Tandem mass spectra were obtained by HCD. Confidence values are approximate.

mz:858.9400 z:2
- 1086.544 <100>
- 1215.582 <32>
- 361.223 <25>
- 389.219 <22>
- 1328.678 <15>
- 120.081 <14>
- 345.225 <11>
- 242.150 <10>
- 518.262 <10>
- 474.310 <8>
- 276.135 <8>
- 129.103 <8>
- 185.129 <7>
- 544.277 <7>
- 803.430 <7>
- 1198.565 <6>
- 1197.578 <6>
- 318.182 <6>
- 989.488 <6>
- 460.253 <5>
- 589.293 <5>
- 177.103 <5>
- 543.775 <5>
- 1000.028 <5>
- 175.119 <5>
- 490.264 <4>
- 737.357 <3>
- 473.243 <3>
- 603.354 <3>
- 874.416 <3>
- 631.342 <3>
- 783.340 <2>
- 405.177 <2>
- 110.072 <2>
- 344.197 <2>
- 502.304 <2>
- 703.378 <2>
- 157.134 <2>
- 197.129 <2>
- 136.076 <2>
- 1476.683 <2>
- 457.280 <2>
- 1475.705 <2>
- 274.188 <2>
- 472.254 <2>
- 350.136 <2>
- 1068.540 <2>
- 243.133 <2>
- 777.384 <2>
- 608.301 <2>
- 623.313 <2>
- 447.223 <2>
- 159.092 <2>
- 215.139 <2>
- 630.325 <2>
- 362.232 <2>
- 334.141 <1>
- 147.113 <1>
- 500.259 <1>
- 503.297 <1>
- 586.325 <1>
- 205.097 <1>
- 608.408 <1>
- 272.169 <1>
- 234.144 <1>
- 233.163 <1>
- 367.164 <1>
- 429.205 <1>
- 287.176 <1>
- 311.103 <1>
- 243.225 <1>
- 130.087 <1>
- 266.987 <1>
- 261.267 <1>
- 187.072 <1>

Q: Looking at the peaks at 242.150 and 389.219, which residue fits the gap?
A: Difference 147.069, in line with phenylalanine (F) (residue mass 147.068).

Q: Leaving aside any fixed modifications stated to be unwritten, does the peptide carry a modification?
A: No, there is none to report.

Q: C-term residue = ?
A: R (arginine).

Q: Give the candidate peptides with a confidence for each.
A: LAGFIEPGETIEDAVR
Match probability: 0.90

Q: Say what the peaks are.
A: 120.081 [imm. F]; 157.134 [a2]; 175.119 [y1]; 177.103 [internal GF-28]; 185.129 [b2]; 187.072 [internal GE]; 197.129 [internal TI-18]; 205.097 [internal GF]; 215.139 [internal TI]; 242.150 [b3]; 243.133 [internal IE]; 274.188 [y2]; 276.135 [internal AGF]; 318.182 [internal GFI]; 345.225 [y3]; 361.223 [a4]; 389.219 [b4]; 447.223 [internal GFIE]; 460.253 [y4]; 474.310 [a5]; 502.304 [b5]; 543.775 [y10(2+)]; 589.293 [y5]; 603.354 [a6]; 608.301 [y11(2+)]; 631.342 [b6]; 803.430 [y7]; 989.488 [y9]; 1068.540 [y10-18]; 1086.544 [y10]; 1197.578 [y11-18]; 1198.565 [y11-17]; 1215.582 [y11]; 1328.678 [y12]

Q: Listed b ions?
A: b2, b3, b4, b5 and b6.